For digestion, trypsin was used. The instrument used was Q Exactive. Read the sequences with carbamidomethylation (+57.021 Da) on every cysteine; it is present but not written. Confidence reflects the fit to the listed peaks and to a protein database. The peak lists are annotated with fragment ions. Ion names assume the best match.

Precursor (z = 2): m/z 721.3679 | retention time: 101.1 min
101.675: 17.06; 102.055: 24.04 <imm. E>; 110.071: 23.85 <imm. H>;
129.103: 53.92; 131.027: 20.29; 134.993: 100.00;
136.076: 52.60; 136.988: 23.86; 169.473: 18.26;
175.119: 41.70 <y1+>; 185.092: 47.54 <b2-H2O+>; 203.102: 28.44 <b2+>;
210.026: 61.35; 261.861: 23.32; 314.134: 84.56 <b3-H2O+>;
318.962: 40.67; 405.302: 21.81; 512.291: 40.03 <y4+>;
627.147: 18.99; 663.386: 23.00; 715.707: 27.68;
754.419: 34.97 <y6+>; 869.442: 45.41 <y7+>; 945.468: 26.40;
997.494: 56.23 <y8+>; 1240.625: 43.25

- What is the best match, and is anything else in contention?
  TTELQDELSHLR
How sure: very high

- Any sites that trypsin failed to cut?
  The peptide contains none.

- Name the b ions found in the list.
  b2.

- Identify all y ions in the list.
  y1, y4, y6, y7 and y8.